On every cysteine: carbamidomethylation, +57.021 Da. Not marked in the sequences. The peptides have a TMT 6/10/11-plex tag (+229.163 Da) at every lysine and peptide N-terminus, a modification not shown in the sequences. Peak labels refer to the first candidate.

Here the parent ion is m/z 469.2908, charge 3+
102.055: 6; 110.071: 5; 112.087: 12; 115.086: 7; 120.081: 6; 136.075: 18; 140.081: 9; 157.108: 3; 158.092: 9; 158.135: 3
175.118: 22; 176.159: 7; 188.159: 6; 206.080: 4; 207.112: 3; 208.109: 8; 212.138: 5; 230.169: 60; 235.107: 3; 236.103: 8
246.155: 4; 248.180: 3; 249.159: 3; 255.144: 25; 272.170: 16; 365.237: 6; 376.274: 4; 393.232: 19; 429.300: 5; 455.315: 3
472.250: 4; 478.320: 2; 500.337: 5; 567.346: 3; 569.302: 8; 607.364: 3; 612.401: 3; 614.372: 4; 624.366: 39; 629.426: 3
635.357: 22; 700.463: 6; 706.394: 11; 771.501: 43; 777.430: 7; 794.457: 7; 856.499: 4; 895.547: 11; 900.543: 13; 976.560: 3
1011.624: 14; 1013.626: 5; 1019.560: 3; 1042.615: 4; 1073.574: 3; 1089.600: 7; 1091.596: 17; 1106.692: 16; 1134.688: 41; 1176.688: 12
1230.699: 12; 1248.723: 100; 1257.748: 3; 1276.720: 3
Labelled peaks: y1 (175.118) | y2 (272.170) | y3 (629.426) | y4 (700.463) | y5 (771.501) | y6 (900.543) | y7 (1013.626) | b1 (393.232) | b3 (635.357) | b4 (706.394) | b5 (777.430) | b6 (1134.688) | y1-H2O (157.108) | y1-NH3 (158.092) | y2-NH3 (255.144) | y3-NH3 (612.401) | a1 (365.237) | a2 (478.320) | a3 (607.364) | a6 (1106.692) | internal-AAK (500.337) | imm(E) (102.055) | imm(R-NH3) (112.087) | imm(Y) (136.075) | cleaved tag (230.169)
Peptide matches:
* YIEAAKPR (prob. 99%)
Formula: C59[13C]8H110N14[15N]2O16
Error: +0.8 ppm
Intensity explained: 51%
Bond coverage: 7 of 7
Protein match: Death domain-containing protein (NEMVEDRAFT_v1g237924, A7RFT1)
Order not fixed by the main ion series: none

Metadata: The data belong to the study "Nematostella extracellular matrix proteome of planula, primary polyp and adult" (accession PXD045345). Organism: Nematostella vectensis. Conditions of this sample: material: decellularized mesoglea (extracellular matrix). The enzyme used for digestion was trypsin. Acquisition instrument: Q Exactive.